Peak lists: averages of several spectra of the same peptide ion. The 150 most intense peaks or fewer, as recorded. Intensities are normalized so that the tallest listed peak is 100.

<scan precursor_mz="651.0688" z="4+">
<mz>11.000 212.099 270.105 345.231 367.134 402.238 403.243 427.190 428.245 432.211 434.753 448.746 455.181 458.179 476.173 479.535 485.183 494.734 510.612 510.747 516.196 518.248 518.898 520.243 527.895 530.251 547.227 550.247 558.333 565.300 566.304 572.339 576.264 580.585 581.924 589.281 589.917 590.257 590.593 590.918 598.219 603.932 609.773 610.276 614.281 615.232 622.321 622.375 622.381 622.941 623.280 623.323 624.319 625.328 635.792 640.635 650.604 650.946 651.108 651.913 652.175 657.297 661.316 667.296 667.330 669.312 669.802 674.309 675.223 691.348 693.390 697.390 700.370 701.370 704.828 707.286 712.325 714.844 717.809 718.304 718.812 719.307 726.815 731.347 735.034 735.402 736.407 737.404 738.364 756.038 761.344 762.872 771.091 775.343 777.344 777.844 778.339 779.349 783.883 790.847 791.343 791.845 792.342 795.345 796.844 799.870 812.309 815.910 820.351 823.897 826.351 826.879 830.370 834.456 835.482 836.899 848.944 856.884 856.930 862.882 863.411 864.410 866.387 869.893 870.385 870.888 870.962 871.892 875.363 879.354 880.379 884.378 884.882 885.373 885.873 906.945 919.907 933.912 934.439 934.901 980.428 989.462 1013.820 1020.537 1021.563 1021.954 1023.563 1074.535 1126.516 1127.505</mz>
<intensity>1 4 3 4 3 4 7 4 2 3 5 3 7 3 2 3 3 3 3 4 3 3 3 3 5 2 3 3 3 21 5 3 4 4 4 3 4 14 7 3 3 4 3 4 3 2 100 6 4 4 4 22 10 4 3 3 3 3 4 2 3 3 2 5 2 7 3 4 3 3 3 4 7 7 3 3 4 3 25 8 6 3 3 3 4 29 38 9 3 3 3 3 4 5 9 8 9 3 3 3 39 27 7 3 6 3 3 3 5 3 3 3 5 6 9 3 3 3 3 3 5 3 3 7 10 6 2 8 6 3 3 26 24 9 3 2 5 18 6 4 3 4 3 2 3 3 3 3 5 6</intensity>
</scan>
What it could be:
- SETHPWHLHGHDFWVLGYGIGR: 0.99
Calculated monoisotopic mass: 2600.2462 Da | Explained intensity: 43% | Cleavages seen: 10 of 21
Ion assignments:
402.238	y4
565.300	y5
622.321	y6
735.402	y7
834.456	y8
1020.537	y9
455.181	b4
875.363	b7
494.734	b8²⁺
717.809	b12²⁺
791.343	b13²⁺
527.895	b13³⁺
884.378	b14²⁺
589.917	b14³⁺
933.912	b15²⁺
622.941	b15³⁺
427.190	a4
566.304	y5 13C
623.280	b15³⁺ 13C
718.304	b12²⁺ 13C
718.812	b12²⁺ 13C2
719.307	b12²⁺ 13C3
791.845	b13²⁺ 13C
792.342	b13²⁺ 13C2
884.882	b14²⁺ 13C
885.373	b14²⁺ 13C2
885.873	b14²⁺ 13C3

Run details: This sample is of Zea mays origin. Peptide fragmentation: CID.